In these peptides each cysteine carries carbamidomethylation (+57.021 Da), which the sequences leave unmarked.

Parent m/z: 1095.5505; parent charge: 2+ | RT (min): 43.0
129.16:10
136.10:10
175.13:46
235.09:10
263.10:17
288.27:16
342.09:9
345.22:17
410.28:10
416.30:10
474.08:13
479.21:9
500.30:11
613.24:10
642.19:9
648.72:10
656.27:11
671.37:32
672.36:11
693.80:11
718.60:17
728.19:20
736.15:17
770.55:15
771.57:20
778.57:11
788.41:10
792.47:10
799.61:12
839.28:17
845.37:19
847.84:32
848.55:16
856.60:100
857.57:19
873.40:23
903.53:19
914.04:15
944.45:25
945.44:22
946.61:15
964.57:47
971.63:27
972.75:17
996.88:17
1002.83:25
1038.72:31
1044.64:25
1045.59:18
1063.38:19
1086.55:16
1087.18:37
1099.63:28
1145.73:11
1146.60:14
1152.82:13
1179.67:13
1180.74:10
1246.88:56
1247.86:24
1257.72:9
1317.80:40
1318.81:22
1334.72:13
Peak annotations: y1 = 175.13, y2 = 288.27, y4 = 500.30, y6 = 671.37, y7 = 799.61, y8 = 856.60, y9 = 971.63, y10 = 1099.63, y11 = 1246.88, y12 = 1317.80, y13^2 = 728.19, y14^2 = 792.47, y16^2 = 914.04, y17^2 = 964.57, b2 = 263.10, b4 = 479.21, b7 = 873.40, b8 = 944.45, b11 = 1334.72, a2 = 235.09, a7 = 845.37, p-H2O^2 = 1086.55, y6 13C = 672.36, y8 13C = 857.57, y9 13C = 972.75, y11 13C = 1247.86, y12 13C = 1318.81
Matches:
  YVTDQEHAFQDGKGNLVIR (0.99)
Modifications: none; Precursor error: -0.0 ppm; Observed mass: 2189.086 Da; Order not shown by the fragments: Y1-V2, G14-N15, L16-V17

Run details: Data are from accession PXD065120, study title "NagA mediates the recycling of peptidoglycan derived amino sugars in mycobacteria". Organism of origin: Mycolicibacterium smegmatis. The sample: material: whole cells; medium: Middlebrook 7H9; time: mid-exponential phase (OD600 0.8); genotype: wild type. Cleaved with trypsin. Instrument used: Orbitrap Fusion. Expect fragment mass errors of up to 0.5 m/z.